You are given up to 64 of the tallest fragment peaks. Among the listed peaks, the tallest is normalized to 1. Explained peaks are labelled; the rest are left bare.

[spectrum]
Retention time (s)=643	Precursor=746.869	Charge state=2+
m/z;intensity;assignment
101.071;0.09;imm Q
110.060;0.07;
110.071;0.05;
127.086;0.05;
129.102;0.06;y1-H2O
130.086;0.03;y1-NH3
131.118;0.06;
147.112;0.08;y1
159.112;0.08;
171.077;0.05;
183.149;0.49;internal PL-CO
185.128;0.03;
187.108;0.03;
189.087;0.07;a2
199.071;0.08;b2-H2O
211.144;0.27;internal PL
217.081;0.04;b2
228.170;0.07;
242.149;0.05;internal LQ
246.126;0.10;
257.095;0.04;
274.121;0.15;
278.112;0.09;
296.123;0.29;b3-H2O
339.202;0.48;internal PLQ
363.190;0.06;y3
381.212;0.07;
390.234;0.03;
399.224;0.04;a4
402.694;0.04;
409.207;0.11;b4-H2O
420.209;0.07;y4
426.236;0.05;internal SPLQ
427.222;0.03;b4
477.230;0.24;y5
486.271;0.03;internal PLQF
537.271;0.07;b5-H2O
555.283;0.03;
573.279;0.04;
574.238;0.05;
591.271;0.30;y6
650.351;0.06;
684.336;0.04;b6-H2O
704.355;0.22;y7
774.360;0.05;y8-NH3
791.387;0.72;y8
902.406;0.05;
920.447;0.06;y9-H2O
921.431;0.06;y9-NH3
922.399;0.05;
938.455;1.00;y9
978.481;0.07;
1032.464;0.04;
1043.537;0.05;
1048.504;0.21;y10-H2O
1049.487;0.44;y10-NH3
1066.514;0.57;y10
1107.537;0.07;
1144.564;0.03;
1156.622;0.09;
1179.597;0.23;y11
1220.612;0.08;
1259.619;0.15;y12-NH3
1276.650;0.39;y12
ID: ESPLQFSLNGGSEK, probability 99%
Mods: none; Molecular formula: C64H101N17O24; Calculated mass: 1491.7205 Da; Bonds covered: 11 of 13; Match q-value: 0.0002; Order not fixed by the main ion series: E1-S2, S12-E13

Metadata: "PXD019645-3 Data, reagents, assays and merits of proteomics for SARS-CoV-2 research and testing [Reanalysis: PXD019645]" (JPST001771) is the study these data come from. Conditions of this sample: material: cells. The protein sample was treated with trypsin for digestion. Acquisition instrument: Orbitrap Fusion Lumos.